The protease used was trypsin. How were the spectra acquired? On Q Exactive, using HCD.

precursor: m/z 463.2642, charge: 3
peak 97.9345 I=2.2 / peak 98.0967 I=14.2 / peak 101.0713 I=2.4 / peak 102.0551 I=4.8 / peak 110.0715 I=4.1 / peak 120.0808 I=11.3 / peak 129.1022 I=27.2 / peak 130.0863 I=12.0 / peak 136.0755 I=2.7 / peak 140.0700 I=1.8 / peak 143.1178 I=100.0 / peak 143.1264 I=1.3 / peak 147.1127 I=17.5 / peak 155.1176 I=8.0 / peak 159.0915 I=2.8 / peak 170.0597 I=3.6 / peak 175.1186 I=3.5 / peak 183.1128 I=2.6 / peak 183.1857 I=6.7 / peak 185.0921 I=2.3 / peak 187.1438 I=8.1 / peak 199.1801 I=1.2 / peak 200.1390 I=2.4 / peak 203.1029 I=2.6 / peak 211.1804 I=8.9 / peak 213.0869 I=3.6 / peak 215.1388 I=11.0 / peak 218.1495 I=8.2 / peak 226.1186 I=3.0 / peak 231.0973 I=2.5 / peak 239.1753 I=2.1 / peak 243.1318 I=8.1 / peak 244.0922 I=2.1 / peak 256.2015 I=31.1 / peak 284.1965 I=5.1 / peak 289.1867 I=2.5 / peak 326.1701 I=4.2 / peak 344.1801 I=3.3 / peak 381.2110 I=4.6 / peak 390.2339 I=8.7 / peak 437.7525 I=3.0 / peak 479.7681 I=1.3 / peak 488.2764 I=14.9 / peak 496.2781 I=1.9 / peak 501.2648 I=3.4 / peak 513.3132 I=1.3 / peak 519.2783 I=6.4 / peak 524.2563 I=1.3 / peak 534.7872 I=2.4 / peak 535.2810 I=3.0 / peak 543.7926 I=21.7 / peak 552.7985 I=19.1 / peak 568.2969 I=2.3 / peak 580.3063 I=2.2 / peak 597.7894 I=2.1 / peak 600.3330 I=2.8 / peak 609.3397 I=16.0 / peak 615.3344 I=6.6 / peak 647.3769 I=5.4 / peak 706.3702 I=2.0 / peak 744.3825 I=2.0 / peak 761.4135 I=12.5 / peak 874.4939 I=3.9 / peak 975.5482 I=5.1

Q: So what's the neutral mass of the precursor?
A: The calculation (m/z − 1.00728) × 3 returns 1386.771 Da.

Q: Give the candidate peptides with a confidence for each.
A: [Carbamidomethyl]-LLETINKETAAK (0.85)

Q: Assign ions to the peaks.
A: imm. E (102.0551), y1-H2O (129.1022), y1-NH3 (130.0863), a1 (143.1178), y1 (147.1127), int. TI-CO (187.1438), y2-H2O (200.1390), int. ET-CO (203.1029), int. ET-H2O (213.0869), int. TI (215.1388), y2 (218.1495), int. ET (231.0973), int. LE (243.1318), a2 (256.2015), b2 (284.1965), y3 (289.1867), int. LET-H2O (326.1701), int. LET (344.1801), y7 2+ (381.2110), y4 (390.2339), y8 2+ (437.7525), y9-NH3 2+ (479.7681), y9 2+ (488.2764), b4-H2O (496.2781), y5-H2O (501.2648), y5 (519.2783), y10-H2O 2+ (543.7926), y10 2+ (552.7985), y11-H2O 2+ (600.3330), y11 2+ (609.3397), y6 (647.3769), y7-NH3 (744.3825), y7 (761.4135), y8 (874.4939), y9 (975.5482)